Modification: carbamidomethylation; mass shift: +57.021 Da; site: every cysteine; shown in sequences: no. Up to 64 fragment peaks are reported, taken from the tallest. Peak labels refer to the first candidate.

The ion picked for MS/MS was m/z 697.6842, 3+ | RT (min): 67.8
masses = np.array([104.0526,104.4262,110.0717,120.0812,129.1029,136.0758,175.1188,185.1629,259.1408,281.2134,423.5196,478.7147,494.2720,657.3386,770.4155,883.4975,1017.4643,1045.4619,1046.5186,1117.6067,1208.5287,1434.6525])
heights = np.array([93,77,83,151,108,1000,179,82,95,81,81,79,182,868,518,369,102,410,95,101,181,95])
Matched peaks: 104.0526 -> imm. M; 120.0812 -> imm. F; 136.0758 -> imm. Y; 175.1188 -> y1; 259.1408 -> y2-NH3; 478.7147 -> b9-H2O++; 494.2720 -> y4; 657.3386 -> y5; 770.4155 -> y6; 883.4975 -> y7; 1045.4619 -> b10; 1117.6067 -> y9; 1208.5287 -> b11
Top candidate: MLDDRGNTAAYLLYAFTR, fairly high
Formula: C93H143N25O28S
Calculated mass: 2090.0255 Da
Intensity explained: 84%
Cleavages seen: 7 of 17
Protein match: Arginine--tRNA ligase, cytoplasmic (RARS1, P54136)
Observed mass: 2090.031 Da

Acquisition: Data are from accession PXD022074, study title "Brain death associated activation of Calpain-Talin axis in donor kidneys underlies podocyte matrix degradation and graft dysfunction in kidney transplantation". The sample derives from Homo sapiens. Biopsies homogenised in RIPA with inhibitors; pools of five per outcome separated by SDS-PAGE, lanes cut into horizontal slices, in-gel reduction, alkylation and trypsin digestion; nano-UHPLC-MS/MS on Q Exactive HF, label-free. Conditions of this sample: run type: fraction series; material: kidney cortex biopsy, pooled; fraction: gel slice 11. For digestion, trypsin was used. Note that the instrument was Q Exactive HF.